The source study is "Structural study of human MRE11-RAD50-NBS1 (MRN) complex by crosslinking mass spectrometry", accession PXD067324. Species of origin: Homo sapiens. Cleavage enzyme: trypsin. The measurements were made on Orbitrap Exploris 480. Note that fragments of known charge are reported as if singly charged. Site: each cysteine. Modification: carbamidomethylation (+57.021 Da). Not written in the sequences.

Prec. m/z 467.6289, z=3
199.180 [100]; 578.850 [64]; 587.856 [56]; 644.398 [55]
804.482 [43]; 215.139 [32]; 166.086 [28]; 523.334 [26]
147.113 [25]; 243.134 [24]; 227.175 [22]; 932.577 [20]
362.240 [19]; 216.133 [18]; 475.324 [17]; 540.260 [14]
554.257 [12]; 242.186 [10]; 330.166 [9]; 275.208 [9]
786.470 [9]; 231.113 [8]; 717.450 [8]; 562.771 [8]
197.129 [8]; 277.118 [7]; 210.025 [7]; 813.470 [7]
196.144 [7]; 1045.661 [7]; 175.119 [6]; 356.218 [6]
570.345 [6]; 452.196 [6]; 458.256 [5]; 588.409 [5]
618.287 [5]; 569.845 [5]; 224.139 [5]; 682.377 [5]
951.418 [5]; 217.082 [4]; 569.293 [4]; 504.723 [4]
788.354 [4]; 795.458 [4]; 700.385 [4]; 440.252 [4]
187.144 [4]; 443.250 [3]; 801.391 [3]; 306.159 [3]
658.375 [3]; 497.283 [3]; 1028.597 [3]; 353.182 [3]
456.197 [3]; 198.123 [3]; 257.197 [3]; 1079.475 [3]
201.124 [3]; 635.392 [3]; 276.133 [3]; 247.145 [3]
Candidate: IIELKSEILSKK
Chance of being right: 99%
Next best: none close
Molecular formula: C64H117N15O19; Mass error: -0.1 ppm; Protein match: DNA repair protein RAD50 (RAD50, Q92878); Protein's organism: Homo sapiens; Order taken from the database: none
Assignments: y1 147.113 | KS-H2O internal 198.123 | a2 199.180 | LS internal 201.124 | IE-CO internal 215.139 | KS internal 216.133 | SE internal 217.082 | b2 227.175 | LK internal 242.186 | IE internal 243.134 | y2-H2O 257.197 | y2 275.208 | SEI internal 330.166 | b3 356.218 | y3 362.240 | SEIL internal 443.250 | y4 475.324 | y9 2+ 523.334 | y10-H2O 2+ 578.850 | y10 2+ 587.856 | y5 588.409 | y11-H2O 2+ 635.392 | y11 2+ 644.398 | y6 717.450 | y7-H2O 786.470 | b7-H2O 795.458 | y7 804.482 | b7 813.470 | y8 932.577 | y9 1045.661